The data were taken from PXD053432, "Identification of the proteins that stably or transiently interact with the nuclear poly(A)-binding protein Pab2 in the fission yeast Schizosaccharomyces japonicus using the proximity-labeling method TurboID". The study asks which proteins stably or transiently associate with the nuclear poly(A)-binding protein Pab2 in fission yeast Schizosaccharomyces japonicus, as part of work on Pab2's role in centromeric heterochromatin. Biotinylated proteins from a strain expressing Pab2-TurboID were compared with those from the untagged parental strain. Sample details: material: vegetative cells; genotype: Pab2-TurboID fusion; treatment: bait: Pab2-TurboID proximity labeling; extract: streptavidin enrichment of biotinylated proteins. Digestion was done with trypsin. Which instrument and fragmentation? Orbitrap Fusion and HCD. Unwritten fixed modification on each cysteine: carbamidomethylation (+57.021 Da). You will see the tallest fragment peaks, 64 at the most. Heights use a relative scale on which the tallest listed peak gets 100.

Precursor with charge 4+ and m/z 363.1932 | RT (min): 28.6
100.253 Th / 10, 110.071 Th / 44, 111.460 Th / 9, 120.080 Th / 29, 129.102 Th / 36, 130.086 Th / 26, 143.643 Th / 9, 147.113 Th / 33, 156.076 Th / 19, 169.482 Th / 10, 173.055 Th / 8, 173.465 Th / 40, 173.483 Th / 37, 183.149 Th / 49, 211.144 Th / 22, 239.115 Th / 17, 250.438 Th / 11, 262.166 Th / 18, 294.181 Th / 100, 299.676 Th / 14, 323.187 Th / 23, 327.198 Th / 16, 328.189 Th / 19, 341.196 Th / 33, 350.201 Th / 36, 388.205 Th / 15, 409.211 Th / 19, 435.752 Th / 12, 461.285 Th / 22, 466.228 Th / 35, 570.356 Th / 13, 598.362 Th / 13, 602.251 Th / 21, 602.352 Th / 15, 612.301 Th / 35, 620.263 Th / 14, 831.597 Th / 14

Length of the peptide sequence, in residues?
13 residues in total.

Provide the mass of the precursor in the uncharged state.
1448.744 Da, from (m/z − 1.00728) × 4.

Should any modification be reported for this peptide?
No, none.

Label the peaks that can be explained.
y1 (147.113), y2 (294.181), y3 (409.211), y4 (466.228), b2 (211.144), b4 (461.285), b5++ (299.676), b6++ (350.201), y1-H2O (129.102), y1-NH3 (130.086), y6-H2O (620.263), b6-H2O++ (341.196), a2 (183.149), internal GD (173.055), internal HT (239.115), Imm-H (110.071), Imm-F (120.080)

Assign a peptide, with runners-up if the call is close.
1) PLLHHTLGDGDFK | very high